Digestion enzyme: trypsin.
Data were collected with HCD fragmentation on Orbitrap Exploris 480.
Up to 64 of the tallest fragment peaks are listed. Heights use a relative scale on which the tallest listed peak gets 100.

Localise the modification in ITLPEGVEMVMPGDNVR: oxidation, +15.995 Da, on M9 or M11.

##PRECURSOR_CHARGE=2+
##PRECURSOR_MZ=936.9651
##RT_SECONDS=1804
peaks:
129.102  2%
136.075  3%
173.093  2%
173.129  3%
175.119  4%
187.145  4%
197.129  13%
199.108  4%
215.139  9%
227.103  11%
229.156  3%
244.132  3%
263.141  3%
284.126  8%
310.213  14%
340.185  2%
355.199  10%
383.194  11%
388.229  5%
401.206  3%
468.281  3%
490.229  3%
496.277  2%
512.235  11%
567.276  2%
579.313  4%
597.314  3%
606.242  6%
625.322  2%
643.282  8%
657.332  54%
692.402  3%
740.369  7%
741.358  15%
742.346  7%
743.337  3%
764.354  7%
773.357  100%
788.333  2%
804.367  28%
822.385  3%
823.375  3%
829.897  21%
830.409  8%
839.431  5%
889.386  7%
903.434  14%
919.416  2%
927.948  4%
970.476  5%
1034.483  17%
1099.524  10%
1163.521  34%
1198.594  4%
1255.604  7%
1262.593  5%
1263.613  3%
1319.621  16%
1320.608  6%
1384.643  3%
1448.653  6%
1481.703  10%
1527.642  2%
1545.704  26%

It is M11, and not M9, that fits y_7 at 804.367 and y_8 at 903.434. M11 is the modified position, so the peptide reads ITLPEGVEMVM[Oxidation]PGDNVR.

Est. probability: 0.99
Identified fragments:
  175.12 y_1
  388.23 y_3
  657.33 y_6
  804.37 y_7
  903.43 y_8
  1034.48 y_9
  1163.52 y_10
  1262.59 y_11
  1319.62 y_12
  1448.65 y_13
  1545.70 y_14
  773.36 y_14++
  829.90 y_15++
  215.14 b_2
  740.37 y_7-CH4SO
  970.48 y_9-CH4SO
  1099.52 y_10-CH4SO
  1255.60 y_12-CH4SO
  1481.70 y_14-CH4SO
  741.36 y_14-CH4SO++
  764.35 y_14-H2O++
  197.13 b_2-H2O
  310.21 b_3-H2O
  692.40 b_7-H2O
  1198.59 b_11-H2O
  187.15 a_2
  199.11 internal-PE-CO
  227.10 internal-PE
  284.13 internal-PEG
  340.19 internal-LPE
  383.19 internal-PEGV
  512.24 internal-PEGVE